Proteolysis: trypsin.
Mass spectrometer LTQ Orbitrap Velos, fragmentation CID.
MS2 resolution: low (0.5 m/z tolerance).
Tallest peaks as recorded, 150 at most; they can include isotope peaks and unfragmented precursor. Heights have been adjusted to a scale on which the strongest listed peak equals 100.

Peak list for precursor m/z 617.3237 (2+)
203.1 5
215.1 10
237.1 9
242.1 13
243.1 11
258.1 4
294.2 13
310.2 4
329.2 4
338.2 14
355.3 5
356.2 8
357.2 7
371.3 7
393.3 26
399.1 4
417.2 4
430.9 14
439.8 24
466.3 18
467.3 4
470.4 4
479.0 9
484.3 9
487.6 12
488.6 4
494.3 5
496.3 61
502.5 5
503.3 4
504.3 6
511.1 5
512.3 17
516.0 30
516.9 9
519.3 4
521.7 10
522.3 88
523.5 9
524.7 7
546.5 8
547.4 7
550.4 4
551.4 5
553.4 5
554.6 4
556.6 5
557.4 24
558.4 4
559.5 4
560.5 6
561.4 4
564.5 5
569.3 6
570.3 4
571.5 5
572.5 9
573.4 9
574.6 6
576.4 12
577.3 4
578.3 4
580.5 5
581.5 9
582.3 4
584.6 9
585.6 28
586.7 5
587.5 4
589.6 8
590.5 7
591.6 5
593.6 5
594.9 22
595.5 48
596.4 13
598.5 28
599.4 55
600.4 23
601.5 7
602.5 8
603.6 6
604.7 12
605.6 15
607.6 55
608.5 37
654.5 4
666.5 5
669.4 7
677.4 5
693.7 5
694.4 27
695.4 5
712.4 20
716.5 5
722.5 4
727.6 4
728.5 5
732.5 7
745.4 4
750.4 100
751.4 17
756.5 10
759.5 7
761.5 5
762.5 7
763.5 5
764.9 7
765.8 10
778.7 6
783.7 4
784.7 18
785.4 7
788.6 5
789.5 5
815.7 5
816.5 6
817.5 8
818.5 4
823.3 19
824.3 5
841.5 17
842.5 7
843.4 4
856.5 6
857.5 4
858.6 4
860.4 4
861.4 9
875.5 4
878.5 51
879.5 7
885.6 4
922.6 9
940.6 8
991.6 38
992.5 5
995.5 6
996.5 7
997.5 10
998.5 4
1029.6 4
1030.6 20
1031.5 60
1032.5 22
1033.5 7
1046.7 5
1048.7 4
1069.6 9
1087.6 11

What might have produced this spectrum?
EILQEVEVM(+15.99)K, probability 99%

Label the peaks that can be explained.
y2 = 294.2, y3 = 393.3, y4 = 522.3, y6 = 750.4, y7 = 878.5, y7++ = 439.8, y8 = 991.6, y8++ = 496.3, b2 = 243.1, b3 = 356.2, b4 = 484.3, b6 = 712.4, b7 = 841.5, b8 = 940.6, b9 = 1087.6, y4-H2O = 504.3, y7-H2O = 860.4, y7-NH3 = 861.4, b3-H2O = 338.2, b4-H2O = 466.3, b6-H2O = 694.4, b8-H2O = 922.6, b9-H2O = 1069.6, a2 = 215.1, y4 isotope = 523.5, y6 isotope = 751.4, b7 isotope = 842.5, y7 isotope = 879.5, y8 isotope = 992.5

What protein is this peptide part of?
Serine--tRNA ligase (serS1, Q18C97), residues 40 to 49.

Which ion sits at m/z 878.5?
The annotation at m/z 878.5 is y7, which stands for the last 7 residues (QEVEVMK), charge 1+.

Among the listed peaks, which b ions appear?
b2, b3, b4, b6, b7, b8 and b9.

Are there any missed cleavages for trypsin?
Count: 0.